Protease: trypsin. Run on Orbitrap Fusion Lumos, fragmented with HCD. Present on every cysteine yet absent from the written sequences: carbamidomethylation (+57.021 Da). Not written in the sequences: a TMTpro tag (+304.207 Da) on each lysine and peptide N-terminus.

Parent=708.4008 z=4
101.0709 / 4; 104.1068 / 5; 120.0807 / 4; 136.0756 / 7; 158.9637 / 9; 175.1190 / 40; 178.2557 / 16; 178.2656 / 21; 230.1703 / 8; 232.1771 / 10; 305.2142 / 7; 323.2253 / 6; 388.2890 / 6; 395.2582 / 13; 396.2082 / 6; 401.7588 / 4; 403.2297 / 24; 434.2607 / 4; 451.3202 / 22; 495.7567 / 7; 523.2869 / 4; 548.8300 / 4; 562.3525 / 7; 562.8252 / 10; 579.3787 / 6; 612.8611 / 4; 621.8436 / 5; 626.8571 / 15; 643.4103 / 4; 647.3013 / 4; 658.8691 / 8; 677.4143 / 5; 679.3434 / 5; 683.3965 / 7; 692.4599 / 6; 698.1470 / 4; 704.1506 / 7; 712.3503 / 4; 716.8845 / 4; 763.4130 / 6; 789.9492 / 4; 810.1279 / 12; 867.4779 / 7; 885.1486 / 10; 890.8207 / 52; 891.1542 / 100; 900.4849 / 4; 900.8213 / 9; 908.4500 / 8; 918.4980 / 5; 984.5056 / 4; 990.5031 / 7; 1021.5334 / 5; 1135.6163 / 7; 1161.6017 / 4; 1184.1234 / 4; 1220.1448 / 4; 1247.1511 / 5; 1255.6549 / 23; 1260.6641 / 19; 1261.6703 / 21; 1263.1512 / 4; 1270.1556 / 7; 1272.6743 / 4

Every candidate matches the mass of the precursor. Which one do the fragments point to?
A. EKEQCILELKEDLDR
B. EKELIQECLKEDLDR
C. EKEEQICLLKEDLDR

Answer: C (EKEEQICLLKEDLDR). Matched b and y ions by option: 6 for A, 6 for B and 11 for C.

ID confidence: confident
Peak identities:
| m/z | ion |
|---|---|
| 101.0709 | Imm-Q |
| 175.1190 | y1 |
| 305.2142 | tag ion |
| 403.2297 | y3 |
| 434.2607 | b1 |
| 562.8252 | b4²⁺ |
| 626.8571 | b5²⁺ |
| 647.3013 | y5 |
| 683.3965 | b6²⁺ |
| 704.1506 | precursor-NH3⁴⁺ |
| 763.4130 | b7²⁺ |
| 789.9492 | y10²⁺ |
| 810.1279 | b12³⁺ |
| 918.4980 | y12²⁺ |